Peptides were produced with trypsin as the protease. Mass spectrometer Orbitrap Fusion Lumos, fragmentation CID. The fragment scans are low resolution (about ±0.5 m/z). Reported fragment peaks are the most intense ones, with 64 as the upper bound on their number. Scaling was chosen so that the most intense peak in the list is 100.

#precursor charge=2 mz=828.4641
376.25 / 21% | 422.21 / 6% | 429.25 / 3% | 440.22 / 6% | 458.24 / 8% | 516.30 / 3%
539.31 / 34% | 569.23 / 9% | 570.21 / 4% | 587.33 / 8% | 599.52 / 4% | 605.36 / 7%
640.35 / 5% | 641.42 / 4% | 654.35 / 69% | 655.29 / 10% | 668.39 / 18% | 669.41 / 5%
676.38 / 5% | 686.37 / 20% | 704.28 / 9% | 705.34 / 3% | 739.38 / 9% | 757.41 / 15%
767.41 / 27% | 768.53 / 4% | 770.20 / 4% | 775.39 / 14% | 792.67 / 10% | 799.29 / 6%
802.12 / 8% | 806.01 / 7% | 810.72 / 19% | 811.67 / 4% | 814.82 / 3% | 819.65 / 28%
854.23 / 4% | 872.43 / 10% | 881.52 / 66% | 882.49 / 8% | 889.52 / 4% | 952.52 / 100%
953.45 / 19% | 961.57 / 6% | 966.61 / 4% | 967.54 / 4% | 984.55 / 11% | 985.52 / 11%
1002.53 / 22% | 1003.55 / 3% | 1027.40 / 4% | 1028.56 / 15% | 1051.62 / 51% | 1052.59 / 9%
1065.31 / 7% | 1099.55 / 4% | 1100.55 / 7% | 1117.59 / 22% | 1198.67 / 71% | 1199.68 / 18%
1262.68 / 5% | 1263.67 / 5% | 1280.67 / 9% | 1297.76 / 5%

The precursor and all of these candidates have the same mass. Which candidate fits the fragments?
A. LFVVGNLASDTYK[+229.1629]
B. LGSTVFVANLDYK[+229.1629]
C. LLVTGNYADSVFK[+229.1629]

Choose B, LGSTVFVANLDYK[+229.1629].

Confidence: 99%
Annotation: 376.25 (y1), 440.22 (b5-H2O), 458.24 (b5), 539.31 (y2), 587.33 (b6-H2O), 605.36 (b6), 654.35 (y3), 655.29 (y3 13C), 676.38 (a7), 686.37 (b7-H2O), 704.28 (b7), 705.34 (b7 13C), 757.41 (b8-H2O), 767.41 (y4), 768.53 (y4 13C), 775.39 (b8), 819.65 (precursor-H2O++), 872.43 (b9-NH3), 881.52 (y5), 882.49 (y5 13C), 889.52 (b9), 952.52 (y6), 953.45 (y6 13C), 984.55 (b10-H2O), 985.52 (b10-NH3), 1002.53 (b10), 1003.55 (b10 13C), 1051.62 (y7), 1052.59 (y7 13C), 1099.55 (b11-H2O), 1100.55 (b11-NH3), 1117.59 (b11), 1198.67 (y8), 1199.68 (y8 13C), 1262.68 (b12-H2O), 1263.67 (b12-NH3), 1280.67 (b12), 1297.76 (y9)